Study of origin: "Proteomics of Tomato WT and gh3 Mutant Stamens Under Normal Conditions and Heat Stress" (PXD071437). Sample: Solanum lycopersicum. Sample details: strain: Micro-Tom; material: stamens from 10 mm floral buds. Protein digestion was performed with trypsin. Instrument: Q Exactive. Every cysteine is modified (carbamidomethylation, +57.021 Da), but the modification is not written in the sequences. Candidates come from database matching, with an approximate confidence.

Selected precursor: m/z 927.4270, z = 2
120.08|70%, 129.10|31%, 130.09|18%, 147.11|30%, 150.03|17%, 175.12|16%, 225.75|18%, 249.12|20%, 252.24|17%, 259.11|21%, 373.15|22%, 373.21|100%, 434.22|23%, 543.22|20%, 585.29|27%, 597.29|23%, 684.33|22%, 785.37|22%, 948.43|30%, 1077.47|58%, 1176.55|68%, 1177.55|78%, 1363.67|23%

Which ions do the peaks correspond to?
120.08 -> imm F, 129.10 -> y1-H2O, 130.09 -> y1-NH3, 147.11 -> y1, 249.12 -> a2, 259.11 -> b2-H2O, 373.15 -> b3-H2O, 434.22 -> y4, 597.29 -> y5, 684.33 -> y6, 785.37 -> y7, 948.43 -> y8, 1077.47 -> y9, 1176.55 -> y10, 1177.55 -> y10+i

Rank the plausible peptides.
EFNTSVVEYTSYADTK [secure]

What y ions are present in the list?
y1, y4, y5, y6, y7, y8, y9 and y10.

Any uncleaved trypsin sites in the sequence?
No missed cleavages.

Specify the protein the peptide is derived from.
Uncharacterized protein (A0A3Q7ES79), residues 347 to 362.